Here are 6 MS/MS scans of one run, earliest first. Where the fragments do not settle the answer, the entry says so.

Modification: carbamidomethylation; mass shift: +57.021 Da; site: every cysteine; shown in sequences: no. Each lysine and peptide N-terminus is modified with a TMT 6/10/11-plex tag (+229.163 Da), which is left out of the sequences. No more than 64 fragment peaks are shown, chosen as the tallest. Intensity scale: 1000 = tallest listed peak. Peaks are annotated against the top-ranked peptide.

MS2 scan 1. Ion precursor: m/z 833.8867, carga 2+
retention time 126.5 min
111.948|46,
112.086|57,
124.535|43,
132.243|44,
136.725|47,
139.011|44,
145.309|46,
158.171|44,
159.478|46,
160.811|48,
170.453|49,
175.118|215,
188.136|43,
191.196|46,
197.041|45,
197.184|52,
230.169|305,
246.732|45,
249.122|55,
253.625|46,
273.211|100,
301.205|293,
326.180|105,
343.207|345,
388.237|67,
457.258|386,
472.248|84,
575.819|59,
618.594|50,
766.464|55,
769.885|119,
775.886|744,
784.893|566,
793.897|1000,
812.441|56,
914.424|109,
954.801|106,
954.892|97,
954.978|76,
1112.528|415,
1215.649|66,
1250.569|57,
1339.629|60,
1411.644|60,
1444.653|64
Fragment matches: [(175.118, "y1"), (343.207, "y3"), (472.248, "y4"), (914.424, "y8"), (1112.528, "y10"), (301.205, "b1"), (388.237, "b2"), (326.180, "y3-NH3"), (457.258, "b3-H3PO4"), (273.211, "a1"), (784.893, "precursor-H3PO4²⁺"), (112.086, "R-NH3 immonium"), (230.169, "tag ion")]
Matches: {"ASS[Phospho]PTGQQEEPAR": "99%"}
Mods: phosphorylation on S3 | Chemical formula: C62[13C]4H109N19[15N]O28P

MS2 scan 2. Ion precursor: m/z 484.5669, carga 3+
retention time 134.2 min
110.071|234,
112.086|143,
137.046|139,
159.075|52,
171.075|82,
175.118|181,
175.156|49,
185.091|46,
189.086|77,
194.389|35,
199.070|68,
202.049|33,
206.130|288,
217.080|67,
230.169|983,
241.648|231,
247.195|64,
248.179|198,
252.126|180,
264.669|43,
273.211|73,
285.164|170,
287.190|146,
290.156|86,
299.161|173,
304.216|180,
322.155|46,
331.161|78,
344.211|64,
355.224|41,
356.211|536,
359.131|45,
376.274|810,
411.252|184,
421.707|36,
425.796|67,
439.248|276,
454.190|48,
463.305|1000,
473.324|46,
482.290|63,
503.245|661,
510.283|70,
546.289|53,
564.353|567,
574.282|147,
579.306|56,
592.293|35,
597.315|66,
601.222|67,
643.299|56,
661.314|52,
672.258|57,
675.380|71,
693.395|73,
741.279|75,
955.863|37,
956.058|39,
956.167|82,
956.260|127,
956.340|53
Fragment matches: [(376.274, "y1"), (463.305, "y2"), (564.353, "y3"), (693.395, "y4"), (287.190, "b1"), (454.190, "b2"), (601.222, "b3"), (672.258, "b4"), (675.380, "y4-H2O"), (356.211, "b2-H3PO4"), (503.245, "b3-H3PO4"), (574.282, "b4-H3PO4"), (661.314, "b5-H3PO4"), (741.279, "b5-H2O"), (159.075, "int AS"), (171.075, "int TS-H2O"), (189.086, "int TS"), (199.070, "int SE-H2O"), (217.080, "int SE"), (230.169, "tag ion")]
Matches: {"GS[Phospho]M[Oxidation]ASETSK": "99%"}
Mods: phosphorylation on S2 and oxidation on M3 | Chemical formula: C50[13C]8H101N12[15N]2O24PS

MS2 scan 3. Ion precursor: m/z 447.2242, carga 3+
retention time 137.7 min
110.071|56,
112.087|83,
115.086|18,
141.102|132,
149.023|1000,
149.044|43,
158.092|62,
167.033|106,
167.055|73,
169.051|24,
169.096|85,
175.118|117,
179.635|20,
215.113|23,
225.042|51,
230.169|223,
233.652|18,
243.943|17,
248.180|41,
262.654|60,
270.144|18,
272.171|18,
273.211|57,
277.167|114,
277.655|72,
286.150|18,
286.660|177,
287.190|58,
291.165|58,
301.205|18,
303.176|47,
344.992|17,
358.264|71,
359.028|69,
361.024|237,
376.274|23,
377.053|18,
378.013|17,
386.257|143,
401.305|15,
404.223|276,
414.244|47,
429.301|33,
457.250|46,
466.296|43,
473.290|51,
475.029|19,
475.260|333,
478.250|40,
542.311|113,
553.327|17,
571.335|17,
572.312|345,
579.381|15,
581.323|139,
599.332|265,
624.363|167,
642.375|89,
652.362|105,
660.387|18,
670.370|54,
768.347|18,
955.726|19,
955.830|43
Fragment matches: [(175.118, "y1"), (303.176, "y3"), (404.223, "y4"), (475.260, "y5"), (572.312, "y6"), (286.660, "y6²⁺"), (287.190, "b1"), (386.257, "b2"), (473.290, "b3"), (768.347, "b6"), (158.092, "y1-NH3"), (215.113, "y2-NH3"), (286.150, "y3-NH3"), (457.250, "y5-H2O"), (277.655, "y6-H2O²⁺"), (478.250, "y11-H3PO4²⁺"), (542.311, "b4-H3PO4"), (599.332, "b5-H3PO4"), (670.370, "b6-H3PO4"), (358.264, "a2"), (270.144, "int PAT"), (112.087, "R-NH3 immonium"), (230.169, "tag ion")]
Matches: {"GVSS[Phospho]GAPATAGR": "95%"}
Mods: phosphorylation on S4 | Chemical formula: C49[13C]4H92N16[15N]O21P

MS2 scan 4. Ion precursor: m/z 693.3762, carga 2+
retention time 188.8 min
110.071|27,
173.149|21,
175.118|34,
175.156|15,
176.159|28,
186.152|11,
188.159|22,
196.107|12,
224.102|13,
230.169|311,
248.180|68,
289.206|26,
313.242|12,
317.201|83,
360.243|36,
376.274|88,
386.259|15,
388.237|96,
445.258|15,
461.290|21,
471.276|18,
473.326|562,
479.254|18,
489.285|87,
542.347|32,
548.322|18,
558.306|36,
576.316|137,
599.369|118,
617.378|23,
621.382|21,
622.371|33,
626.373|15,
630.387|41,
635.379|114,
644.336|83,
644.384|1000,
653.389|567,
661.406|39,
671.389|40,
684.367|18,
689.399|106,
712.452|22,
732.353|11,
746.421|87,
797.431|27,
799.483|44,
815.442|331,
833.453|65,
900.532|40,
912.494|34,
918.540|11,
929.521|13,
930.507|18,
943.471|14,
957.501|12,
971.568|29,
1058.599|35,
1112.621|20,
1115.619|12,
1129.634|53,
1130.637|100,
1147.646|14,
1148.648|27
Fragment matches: [(376.274, "y1"), (473.326, "y2"), (317.201, "b1"), (388.237, "b2"), (489.285, "b3"), (576.316, "b4"), (689.399, "b5"), (746.421, "b6"), (542.347, "y3-H3PO4"), (599.369, "y4-H3PO4"), (712.452, "y5-H3PO4"), (799.483, "y6-H3PO4"), (900.532, "y7-H3PO4"), (971.568, "y8-H3PO4"), (471.276, "b3-H2O"), (558.306, "b4-H2O"), (671.389, "b5-H2O"), (815.442, "b7-H3PO4"), (912.494, "b8-H3PO4"), (289.206, "a1"), (360.243, "a2"), (461.290, "a3"), (548.322, "a4"), (661.406, "a5"), (644.384, "precursor-H3PO4²⁺"), (684.367, "precursor-H2O²⁺"), (230.169, "tag ion")]
Matches: {"SATSLGS[Phospho]PK": "99%"}
Mods: phosphorylation on S7 | Chemical formula: C51[13C]8H103N12[15N]2O21P

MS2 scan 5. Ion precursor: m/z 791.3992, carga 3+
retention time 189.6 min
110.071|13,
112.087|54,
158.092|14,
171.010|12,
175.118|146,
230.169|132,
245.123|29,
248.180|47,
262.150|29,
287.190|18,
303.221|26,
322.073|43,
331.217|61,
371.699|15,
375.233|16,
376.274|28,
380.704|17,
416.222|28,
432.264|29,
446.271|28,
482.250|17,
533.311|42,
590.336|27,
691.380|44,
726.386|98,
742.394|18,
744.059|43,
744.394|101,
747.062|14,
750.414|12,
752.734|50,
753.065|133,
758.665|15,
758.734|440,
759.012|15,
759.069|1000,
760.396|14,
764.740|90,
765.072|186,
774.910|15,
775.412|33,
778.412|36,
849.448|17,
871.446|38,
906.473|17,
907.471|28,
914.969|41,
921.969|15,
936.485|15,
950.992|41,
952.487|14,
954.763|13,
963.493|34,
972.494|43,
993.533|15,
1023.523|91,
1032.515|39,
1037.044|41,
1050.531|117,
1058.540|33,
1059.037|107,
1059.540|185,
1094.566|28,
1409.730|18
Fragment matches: [(175.118, "y1"), (262.150, "y2"), (375.233, "y3"), (446.271, "y4"), (331.217, "b1"), (432.264, "b2"), (533.311, "b3"), (590.336, "b4"), (691.380, "b5"), (778.412, "b6"), (849.448, "b7"), (906.473, "b8"), (963.493, "b9"), (1050.531, "b10"), (774.910, "b15²⁺"), (158.092, "y1-NH3"), (245.123, "y2-NH3"), (726.386, "y7-H3PO4"), (921.969, "y20-H3PO4²⁺"), (972.494, "y21-H3PO4²⁺"), (760.396, "b6-H2O"), (1032.515, "b10-H2O"), (871.446, "b17-H2O²⁺"), (914.969, "b18-H3PO4²⁺"), (303.221, "a1"), (750.414, "a6"), (758.734, "precursor-H3PO4³⁺"), (112.087, "R-NH3 immonium"), (230.169, "tag ion"), (759.069, "precursor-H3PO4³⁺+i")]
Matches: {"TTTGTSAGGSLAASRPNS[Phospho]ALSR": "80%", "TTTGTSAGGSLAAS[Phospho]RPNSALSR": "15%"}
Too few site-determining ions to place the modification firmly.

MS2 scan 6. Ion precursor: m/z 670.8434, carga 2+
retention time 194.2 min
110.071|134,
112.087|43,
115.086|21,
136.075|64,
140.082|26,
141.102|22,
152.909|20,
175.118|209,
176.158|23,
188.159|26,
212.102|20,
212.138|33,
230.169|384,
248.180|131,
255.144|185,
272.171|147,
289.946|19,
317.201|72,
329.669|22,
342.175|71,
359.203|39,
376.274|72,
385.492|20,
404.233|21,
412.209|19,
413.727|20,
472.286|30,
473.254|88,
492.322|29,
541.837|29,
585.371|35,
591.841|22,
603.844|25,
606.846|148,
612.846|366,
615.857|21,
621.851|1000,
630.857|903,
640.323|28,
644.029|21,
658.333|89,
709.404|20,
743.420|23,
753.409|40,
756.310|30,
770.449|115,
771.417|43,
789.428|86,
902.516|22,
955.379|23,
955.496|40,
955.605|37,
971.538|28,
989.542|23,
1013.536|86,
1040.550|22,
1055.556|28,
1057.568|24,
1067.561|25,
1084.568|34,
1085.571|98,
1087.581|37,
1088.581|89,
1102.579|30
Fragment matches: [(175.118, "y1"), (272.171, "y2"), (359.203, "y3"), (472.286, "y4"), (585.371, "y5"), (770.449, "y7"), (317.201, "b1"), (404.233, "b2"), (756.310, "b5"), (255.144, "y2-NH3"), (342.175, "y3-NH3"), (473.254, "b3-H3PO4"), (658.333, "b5-H3PO4"), (771.417, "b6-H3PO4"), (971.538, "b8-H3PO4"), (621.851, "precursor-H3PO4²⁺"), (112.087, "R-NH3 immonium"), (230.169, "tag ion")]
Matches: {"SSS[Phospho]GQLLSPR": "98%"}
Mods: phosphorylation on S3 | Chemical formula: C50[13C]4H95N15[15N]O21P

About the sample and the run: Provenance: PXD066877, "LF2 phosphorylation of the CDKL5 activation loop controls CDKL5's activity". Origin (species): Chlamydomonas reinhardtii. Conditions of this sample: method: TMT 6-plex, Q Exactive Plus. The proteins were cleaved with trypsin. The peptide ions were fragmented by HCD.